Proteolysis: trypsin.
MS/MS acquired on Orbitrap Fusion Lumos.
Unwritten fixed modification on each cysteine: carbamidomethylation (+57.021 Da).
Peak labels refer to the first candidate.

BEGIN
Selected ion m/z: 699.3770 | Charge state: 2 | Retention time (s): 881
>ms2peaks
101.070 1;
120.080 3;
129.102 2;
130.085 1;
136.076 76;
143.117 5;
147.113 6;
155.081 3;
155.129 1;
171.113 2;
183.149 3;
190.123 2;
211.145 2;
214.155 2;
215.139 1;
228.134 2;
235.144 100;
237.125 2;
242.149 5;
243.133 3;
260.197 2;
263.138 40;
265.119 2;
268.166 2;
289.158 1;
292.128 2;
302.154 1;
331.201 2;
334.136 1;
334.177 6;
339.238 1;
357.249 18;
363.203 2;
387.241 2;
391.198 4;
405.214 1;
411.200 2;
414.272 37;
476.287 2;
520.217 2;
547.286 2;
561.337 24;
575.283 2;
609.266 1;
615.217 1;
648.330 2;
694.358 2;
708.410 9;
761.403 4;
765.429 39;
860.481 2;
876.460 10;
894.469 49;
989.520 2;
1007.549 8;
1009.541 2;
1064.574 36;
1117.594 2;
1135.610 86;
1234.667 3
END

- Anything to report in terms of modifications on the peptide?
  No, none to report.

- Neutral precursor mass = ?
  1396.739 Da, obtained as 2 × (m/z − 1.00728).

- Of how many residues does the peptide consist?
  13 residues long.

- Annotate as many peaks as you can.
  147.113 y(1), 260.197 y(2), 357.249 y(3), 414.272 y(4), 561.337 y(5), 708.410 y(6), 765.429 y(7), 894.469 y(8), 1007.549 y(9), 1064.574 y(10), 1135.610 y(11), 1234.667 y(12), 263.138 b(2), 334.177 b(3), 391.198 b(4), 129.102 y(1)-H2O, 130.085 y(1)-NH3, 339.238 y(3)-H2O, 876.460 y(8)-H2O, 1117.594 y(11)-H2O, 235.144 a(2), 363.203 a(4), 143.117 internal VA-CO, 155.081 internal GP, 171.113 internal VA, 183.149 internal PL-CO, 211.145 internal PL, 215.139 internal IE-CO, 228.134 internal VAG, 242.149 internal AGI, 243.133 internal IE, 268.166 internal GPL, 120.080 Imm-F, 136.076 Imm-Y

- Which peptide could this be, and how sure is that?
    YVAGIEGFFGPLK | 0.99

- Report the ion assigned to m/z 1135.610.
  For m/z 1135.610, the assignment is y(11): the last 11 residues (AGIEGFFGPLK), charge 1+.

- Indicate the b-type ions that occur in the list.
  b2, b3 and b4.

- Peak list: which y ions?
  y1, y2, y3, y4, y5, y6, y7, y8, y9, y10, y11 and y12.